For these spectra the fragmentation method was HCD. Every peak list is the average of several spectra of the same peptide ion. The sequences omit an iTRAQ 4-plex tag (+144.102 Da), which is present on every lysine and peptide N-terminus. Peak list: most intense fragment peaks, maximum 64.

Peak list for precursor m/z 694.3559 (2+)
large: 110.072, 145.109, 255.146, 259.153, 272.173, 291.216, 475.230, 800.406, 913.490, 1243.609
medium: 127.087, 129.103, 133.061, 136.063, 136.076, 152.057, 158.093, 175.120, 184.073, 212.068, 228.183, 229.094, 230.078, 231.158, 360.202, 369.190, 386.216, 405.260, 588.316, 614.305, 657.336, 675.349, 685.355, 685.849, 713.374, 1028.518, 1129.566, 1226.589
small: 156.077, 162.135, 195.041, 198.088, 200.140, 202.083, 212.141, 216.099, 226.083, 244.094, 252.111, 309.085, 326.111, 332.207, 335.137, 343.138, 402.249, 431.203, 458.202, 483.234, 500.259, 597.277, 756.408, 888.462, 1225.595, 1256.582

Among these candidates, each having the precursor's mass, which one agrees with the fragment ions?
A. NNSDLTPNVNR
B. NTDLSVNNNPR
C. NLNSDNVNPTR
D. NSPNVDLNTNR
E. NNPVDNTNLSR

Answer: B, NTDLSVNNNPR. b and y ions that find a matching peak: 3 for A, 16 for B, 3 for C, 3 for D and 3 for E.

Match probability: 0.99
Ions assigned: {"intact tag": 145.109, "y1-NH3": 158.093, "y1": 175.120, "internal NN": 229.094, "a1": 231.158, "y2-NH3": 255.146, "b1": 259.153, "y2": 272.173, "a2": 332.207, "internal NNN": 343.138, "b2": 360.202, "y3-NH3": 369.190, "y3": 386.216, "b3-NH3": 458.202, "b3": 475.230, "y4-NH3": 483.234, "y4": 500.259, "b4": 588.316, "y5-NH3": 597.277, "y5": 614.305, "b5-H2O": 657.336, "b5": 675.349, "prec-H2O++": 685.355, "prec-NH3++": 685.849, "y6": 713.374, "b6-H2O": 756.408, "y7": 800.406, "b7": 888.462, "y8": 913.490, "y9": 1028.518, "y10": 1129.566}